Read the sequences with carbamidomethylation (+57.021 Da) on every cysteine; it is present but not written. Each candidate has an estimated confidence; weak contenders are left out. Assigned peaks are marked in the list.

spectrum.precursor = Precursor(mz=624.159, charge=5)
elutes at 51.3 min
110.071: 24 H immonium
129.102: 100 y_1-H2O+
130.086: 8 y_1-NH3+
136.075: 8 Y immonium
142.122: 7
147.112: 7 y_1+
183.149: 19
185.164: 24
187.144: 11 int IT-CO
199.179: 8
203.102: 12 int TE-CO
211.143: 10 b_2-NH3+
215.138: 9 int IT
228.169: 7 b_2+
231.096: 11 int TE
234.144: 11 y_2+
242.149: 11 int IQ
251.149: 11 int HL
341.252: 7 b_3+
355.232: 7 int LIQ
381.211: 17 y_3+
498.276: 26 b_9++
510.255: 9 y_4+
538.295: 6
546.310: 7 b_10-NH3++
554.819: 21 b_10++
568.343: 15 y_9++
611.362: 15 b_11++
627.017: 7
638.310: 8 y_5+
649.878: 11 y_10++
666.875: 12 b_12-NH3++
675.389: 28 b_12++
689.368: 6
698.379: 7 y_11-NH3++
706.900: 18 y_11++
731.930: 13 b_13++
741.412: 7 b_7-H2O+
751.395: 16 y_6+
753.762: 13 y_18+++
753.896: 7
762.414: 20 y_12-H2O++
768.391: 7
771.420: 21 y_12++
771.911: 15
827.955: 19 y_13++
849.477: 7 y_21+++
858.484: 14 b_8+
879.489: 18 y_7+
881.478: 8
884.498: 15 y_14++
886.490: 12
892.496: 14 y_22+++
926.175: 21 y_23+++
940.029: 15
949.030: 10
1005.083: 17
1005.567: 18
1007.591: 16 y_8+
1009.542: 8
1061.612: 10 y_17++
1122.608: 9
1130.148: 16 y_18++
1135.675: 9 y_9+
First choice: KVITESTVHLIQLLENYKKKLQEFSK
Probability: 0.99
Close rivals: -
Chemical formula: C143H238N36O41; Matched intensity: 77%; Bond coverage: 22 of 25; Observed mass: 3115.759 Da; Order taken from the database: K1-V2, S6-V8

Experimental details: The origin of the sample is Homo sapiens. Proteins were subjected to digestion with trypsin. The data were collected using HCD fragmentation.